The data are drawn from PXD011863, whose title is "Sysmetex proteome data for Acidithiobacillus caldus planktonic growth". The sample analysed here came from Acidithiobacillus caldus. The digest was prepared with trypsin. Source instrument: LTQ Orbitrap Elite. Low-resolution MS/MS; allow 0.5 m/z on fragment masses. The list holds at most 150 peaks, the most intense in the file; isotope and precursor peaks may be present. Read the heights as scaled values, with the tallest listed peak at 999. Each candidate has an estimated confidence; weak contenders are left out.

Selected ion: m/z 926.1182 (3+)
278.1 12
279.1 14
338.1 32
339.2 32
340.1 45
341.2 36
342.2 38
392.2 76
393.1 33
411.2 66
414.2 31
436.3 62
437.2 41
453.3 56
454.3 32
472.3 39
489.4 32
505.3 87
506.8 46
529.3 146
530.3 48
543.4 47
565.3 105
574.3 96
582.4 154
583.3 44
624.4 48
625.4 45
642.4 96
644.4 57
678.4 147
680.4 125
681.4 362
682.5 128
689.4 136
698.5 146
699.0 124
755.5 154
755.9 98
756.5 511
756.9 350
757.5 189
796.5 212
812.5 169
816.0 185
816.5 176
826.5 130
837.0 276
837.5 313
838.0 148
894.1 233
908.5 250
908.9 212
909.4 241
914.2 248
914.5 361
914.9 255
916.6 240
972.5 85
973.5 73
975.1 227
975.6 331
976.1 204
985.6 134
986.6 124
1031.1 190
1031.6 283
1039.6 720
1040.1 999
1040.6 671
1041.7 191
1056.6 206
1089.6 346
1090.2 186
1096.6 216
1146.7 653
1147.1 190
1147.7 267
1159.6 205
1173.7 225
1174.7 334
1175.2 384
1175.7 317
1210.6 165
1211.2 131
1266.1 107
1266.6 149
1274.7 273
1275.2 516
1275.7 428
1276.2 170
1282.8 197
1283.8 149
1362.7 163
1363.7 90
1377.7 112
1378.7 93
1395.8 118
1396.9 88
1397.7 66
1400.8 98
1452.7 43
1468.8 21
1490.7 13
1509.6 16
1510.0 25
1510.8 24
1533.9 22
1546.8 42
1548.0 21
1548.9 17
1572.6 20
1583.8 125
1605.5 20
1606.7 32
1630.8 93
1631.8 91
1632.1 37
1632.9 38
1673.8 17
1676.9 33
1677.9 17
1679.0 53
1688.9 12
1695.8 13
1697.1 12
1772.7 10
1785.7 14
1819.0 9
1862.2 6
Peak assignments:
ion	m/z
y2+	278.1
y3+	392.2
y4+	505.3
y5+	642.4
y8+	985.6
y9+	1056.6
y12+	1395.8
y13+	1510.0
y13++	755.5
y14++	837.0
y16++	975.1
y17++	1039.6
y20++	1174.7
y22++	1274.7
b11+	1266.6
b14+	1606.7
y5-H2O+	624.4
y12-H2O++	689.4
b3-H2O+	339.2
b3-NH3+	340.1
b4-NH3+	411.2
b7-H2O+	680.4
b7-NH3+	681.4
b9-H2O+	972.5
b12-H2O+	1362.7
y12++ or b7+	698.5
b7-NH3+ iso1	682.5
b12-H2O+ iso1	1363.7
y12+ iso1	1396.9
ID: QVEAGNVEYLYNPELATNQHINMK via the M+1 peak
Probability correct: 0.90
Other candidates: nothing close
Modified residues: none
Molecular formula: C121H187N33O40S
Theoretical neutral mass: 2774.3334 Da
Bonds covered: 14 of 23
Measured neutral mass: 2775.333 Da (M+1 peak)